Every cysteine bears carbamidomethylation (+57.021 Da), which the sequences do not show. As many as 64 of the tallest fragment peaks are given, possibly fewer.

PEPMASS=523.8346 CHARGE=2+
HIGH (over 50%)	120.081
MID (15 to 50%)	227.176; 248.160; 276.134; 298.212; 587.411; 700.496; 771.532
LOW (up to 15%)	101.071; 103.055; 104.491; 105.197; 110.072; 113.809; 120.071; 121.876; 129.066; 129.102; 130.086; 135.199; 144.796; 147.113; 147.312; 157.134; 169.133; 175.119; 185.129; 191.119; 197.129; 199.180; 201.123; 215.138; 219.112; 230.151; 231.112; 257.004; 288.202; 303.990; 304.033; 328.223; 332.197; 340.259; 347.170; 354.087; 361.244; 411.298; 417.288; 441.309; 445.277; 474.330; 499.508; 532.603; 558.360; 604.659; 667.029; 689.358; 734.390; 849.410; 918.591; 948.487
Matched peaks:
m/z 147.113: y1
m/z 248.160: y2
m/z 361.244: y3
m/z 474.330: y4
m/z 587.411: y5
m/z 700.496: y6
m/z 771.532: y7
m/z 129.066: b2
m/z 276.134: b3
m/z 347.170: b4
m/z 129.102: y1-H2O
m/z 130.086: y1-NH3
m/z 230.151: y2-H2O
m/z 101.071: a2
m/z 157.134: AI-CO internal
m/z 185.129: AI internal
m/z 191.119: AF-CO internal
m/z 197.129: IT-H2O internal
m/z 199.180: IL-CO internal
m/z 215.138: IT internal
m/z 219.112: AF internal
m/z 227.176: IL internal
m/z 298.212: AIL internal
m/z 328.223: LIT internal
m/z 332.197: FAI internal
m/z 340.259: ILL internal
m/z 411.298: AILL internal
m/z 441.309: LLIT internal
m/z 445.277: FAIL internal
m/z 120.081: immonium F
Rank 1: GAFAILLITK - confident, 99%
Formula: C51H87N11O12 | Theoretical neutral mass: 1045.6536 Da | Intensity explained: 81% | Backbone bonds with an ion: 8 of 9 | Protein: Glutamine--fructose-6-phosphate aminotransferase [isomerizing] (glmS, A0AAI8MKF6) | Species: Helicobacter cinaedi

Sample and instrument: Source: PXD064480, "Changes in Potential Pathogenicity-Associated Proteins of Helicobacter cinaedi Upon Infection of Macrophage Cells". Source organism: Helicobacter cinaedi CCUG 18818 = ATCC BAA-847. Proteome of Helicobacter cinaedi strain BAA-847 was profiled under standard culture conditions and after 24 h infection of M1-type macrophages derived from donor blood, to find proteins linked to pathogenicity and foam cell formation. Recorded for this sample: strain: ATCC BAA-847. Peptides were produced with trypsin as the protease. Mass spectrometer: Q Exactive HF.